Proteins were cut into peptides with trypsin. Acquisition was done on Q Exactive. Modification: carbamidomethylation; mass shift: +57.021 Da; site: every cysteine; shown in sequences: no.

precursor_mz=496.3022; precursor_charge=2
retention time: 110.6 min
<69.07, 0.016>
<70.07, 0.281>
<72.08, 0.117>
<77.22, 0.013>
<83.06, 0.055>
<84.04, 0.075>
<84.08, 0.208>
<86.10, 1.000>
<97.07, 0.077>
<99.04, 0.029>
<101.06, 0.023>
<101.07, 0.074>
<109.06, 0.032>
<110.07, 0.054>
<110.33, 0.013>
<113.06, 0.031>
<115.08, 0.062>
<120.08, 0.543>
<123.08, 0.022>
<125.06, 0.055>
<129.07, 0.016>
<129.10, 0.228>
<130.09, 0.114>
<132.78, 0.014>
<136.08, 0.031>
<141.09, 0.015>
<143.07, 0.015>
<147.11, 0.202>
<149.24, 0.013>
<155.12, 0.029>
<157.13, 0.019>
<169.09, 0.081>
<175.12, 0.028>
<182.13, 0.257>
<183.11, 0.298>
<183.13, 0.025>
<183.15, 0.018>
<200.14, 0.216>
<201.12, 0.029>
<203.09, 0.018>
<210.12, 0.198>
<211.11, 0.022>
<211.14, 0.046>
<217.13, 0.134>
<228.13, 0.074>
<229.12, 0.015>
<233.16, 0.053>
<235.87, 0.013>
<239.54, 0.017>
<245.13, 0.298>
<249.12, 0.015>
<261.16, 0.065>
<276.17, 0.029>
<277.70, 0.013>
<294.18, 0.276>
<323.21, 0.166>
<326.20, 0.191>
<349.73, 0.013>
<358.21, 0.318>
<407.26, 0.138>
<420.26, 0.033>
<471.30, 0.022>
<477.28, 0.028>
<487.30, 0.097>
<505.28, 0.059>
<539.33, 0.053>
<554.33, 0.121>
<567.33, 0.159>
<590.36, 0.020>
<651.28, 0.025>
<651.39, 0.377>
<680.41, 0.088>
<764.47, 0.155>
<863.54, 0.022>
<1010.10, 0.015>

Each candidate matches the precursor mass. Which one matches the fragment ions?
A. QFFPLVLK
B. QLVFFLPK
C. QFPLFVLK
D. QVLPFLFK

Answer D: QVLPFLFK.

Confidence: 0.99
Identified fragments:
mz,ion
70.07,imm. P
72.08,imm. V
84.04,imm. Q-NH3
84.08,imm. K-NH3
86.10,imm. L/I
101.07,a1
120.08,imm. F
129.10,y1-H2O
130.09,y1-NH3
147.11,y1
183.15,internal-LP-CO
200.14,a2
210.12,b2-H2O
211.11,b2-NH3
211.14,internal-LP
217.13,internal-PF-CO
228.13,b2
233.16,internal-FL-CO
245.13,internal-PF
261.16,internal-FL
276.17,y2-H2O
294.18,y2
323.21,b3-H2O
326.20,y5 2+
358.21,internal-LPF
407.26,y3
420.26,b4-H2O
471.30,internal-LPFL
487.30,precursor-H2O 2+
505.28,internal-PFLF
554.33,y4
567.33,b5-H2O
651.39,y5
680.41,b6-H2O
764.47,y6
863.54,y7